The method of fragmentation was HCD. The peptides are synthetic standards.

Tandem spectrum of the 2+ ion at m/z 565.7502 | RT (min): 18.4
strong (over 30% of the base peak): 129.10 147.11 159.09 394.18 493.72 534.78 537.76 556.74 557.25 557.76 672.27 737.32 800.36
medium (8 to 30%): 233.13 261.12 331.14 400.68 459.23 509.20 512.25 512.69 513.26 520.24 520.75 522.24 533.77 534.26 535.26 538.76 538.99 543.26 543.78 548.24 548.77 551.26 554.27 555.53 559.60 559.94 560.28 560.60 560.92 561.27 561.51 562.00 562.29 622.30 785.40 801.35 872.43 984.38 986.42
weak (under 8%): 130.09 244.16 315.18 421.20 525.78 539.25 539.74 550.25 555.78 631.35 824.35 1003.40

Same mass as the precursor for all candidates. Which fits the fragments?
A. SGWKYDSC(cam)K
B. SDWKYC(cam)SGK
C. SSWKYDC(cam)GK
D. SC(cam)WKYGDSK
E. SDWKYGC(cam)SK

SGWKYDSC(cam)K, labeled A. b and y ions matched: 15 for A, 3 for B, 3 for C, 3 for D and 5 for E.

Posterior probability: 0.99
Peak assignments:
y1+: 147.11
y3+: 394.18
y4+: 509.20
y5+: 672.27
y6+: 800.36
y6++: 400.68
y7+: 986.42
y7++: 493.72
y8++: 522.24
b3+: 331.14
b4+: 459.23
b5+: 622.30
b6+: 737.32
b7+: 824.35
b8+: 984.38
y1-H2O+: 129.10
y1-NH3+: 130.09
p-H2O++: 556.74
GWKY internal: 535.26
imm W: 159.09